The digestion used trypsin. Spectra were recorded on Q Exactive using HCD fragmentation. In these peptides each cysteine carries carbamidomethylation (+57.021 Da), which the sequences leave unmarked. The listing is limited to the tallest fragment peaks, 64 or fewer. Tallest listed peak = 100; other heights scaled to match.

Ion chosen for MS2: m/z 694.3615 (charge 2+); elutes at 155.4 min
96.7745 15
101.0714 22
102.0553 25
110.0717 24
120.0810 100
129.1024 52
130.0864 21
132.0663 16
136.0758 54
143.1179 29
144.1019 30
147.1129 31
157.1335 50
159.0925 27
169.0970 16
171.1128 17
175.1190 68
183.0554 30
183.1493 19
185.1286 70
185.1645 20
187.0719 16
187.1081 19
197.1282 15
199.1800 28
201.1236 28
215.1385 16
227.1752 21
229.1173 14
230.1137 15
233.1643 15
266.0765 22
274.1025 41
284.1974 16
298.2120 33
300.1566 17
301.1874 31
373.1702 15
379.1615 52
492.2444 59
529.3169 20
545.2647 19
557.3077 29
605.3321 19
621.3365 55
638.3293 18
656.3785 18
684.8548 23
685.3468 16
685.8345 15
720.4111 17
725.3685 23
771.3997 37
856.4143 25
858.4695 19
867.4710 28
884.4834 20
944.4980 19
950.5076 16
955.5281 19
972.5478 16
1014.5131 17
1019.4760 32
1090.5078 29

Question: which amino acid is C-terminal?
K (lysine).

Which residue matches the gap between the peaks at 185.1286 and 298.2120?
Gap: 113.0834 | Match: leucine or isoleucine (L/I) | Residue mass: 113.0841

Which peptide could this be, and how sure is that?
ALLAYMWTHPGK
P(correct): 99%

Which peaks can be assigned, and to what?
  185.1286 b2
  136.0758 imm Y
  129.1024 y1-H2O
  157.1335 a2
  298.2120 b3
  1019.4760 y8
  147.1129 y1
  301.1874 y3
  1090.5078 y9
  159.0925 imm W
  856.4143 y7
  110.0717 imm H
  725.3685 y6
  130.0864 y1-NH3
  187.1081 y2-NH3

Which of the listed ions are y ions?
y1, y3, y6, y7, y8 and y9.

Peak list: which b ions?
b2 and b3.